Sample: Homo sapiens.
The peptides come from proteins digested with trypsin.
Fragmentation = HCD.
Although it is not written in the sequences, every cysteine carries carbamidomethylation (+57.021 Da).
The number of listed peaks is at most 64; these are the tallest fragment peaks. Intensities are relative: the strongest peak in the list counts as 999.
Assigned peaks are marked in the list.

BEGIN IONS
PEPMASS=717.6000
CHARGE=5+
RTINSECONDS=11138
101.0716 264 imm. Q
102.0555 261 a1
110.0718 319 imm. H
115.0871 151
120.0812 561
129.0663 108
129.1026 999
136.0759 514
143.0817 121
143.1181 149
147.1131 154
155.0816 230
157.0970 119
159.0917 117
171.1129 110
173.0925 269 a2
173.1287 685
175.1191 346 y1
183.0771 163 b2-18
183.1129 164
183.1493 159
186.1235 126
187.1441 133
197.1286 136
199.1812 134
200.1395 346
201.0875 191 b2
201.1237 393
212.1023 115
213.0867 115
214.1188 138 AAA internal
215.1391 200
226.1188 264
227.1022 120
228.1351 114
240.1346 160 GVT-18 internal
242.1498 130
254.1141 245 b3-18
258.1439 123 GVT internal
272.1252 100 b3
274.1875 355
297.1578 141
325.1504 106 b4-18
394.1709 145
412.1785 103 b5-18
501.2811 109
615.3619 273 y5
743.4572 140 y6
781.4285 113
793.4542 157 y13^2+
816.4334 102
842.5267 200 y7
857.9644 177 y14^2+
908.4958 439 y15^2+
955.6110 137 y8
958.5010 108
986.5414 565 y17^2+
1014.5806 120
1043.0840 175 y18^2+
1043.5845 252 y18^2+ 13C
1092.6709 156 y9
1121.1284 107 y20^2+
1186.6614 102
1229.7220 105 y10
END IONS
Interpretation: EAAASLSLTLQKEGVIGVTEEQVHHIVKQALQR with an M+1 precursor (prob. 90%)
Theoretical neutral mass: 3581.9529 Da; Source protein: SUN domain-containing protein 2 (SUN2, Q9UH99); Protein positions: 506-538; Taxon: Homo sapiens; Observed mass: 3582.964 Da (M+1 peak); Stretches of unproven order: E1-A2, A4-E13, G14-V15, G17-V18, E21-V23, Q29-Q32